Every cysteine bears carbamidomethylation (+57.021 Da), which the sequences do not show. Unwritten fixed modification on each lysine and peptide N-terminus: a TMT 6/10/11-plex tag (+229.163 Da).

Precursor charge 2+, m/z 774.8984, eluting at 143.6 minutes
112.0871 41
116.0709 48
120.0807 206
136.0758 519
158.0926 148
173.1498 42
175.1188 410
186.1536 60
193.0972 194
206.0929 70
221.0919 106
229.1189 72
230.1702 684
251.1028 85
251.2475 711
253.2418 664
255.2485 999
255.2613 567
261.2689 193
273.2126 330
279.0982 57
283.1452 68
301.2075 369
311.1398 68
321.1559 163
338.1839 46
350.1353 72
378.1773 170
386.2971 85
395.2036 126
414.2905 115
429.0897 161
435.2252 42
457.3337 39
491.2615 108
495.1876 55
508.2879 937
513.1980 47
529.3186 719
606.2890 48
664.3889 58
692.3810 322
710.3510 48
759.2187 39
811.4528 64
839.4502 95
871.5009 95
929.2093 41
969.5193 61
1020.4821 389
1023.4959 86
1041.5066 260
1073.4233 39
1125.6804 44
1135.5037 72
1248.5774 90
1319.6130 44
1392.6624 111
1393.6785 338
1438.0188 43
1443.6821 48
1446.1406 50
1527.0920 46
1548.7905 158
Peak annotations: 175.1188 -> y1 +R; 338.1839 -> y2 +Y; 395.2036 -> y3 +G; 508.2879 -> y4 +I; 710.3510 -> y6 +SD; 1020.4821 -> y8 +YF; 1135.5037 -> y9 +D; 301.2075 -> b1 +A; 414.2905 -> b2 +L; 529.3186 -> b3 +D; 692.3810 -> b4 +Y; 839.4502 -> b5 +F; 1041.5066 -> b7 +SD; 158.0926 -> y1-NH3; 321.1559 -> y2-NH3; 378.1773 -> y3-NH3; 491.2615 -> y4-NH3; 606.2890 -> y5-NH3; 1023.4959 -> b7-H2O; 273.2126 -> a1; 386.2971 -> a2; 664.3889 -> a4; 811.4528 -> a5; 1548.7905 -> precursor; 193.0972 -> internal-GY-CO; 221.0919 -> internal-GY; 229.1189 -> internal-LD; 251.1028 -> internal-DY-CO; 279.0982 -> internal-DY; 283.1452 -> internal-YF-CO; 311.1398 -> internal-YF; 350.1353 -> internal-FSD; 513.1980 -> internal-DYFS; 112.0871 -> imm R-NH3; 120.0807 -> imm F; 136.0758 -> imm Y; 230.1702 -> tag ion
Suggested sequence: ALDYFSDIGYR
Confidence: almost certain
Other possibilities: none close
Molecular formula: C69[13C]4H106N15[15N]O21; Backbone bonds with an ion: 9 of 10; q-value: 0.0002; From protein: ATP-binding cassette, sub-family G (WHITE), member 2a (A0A3Q2GG84); Residues: 262-272; Organism: Cyprinodon variegatus; Observed mass: 1547.782 Da; Order not fixed by the main ion series: S6-D7

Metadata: The material is from Cyprinodon variegatus. Conditions of this sample: run type: fraction series; material: liver; sex: male; TMT mix: 5 ethinyl estradiol 100 ng/L pools and 5 solvent control (DMSO) pools; time: 7 days exposure. The proteins were cleaved with trypsin. These spectra were measured on LTQ Orbitrap Elite.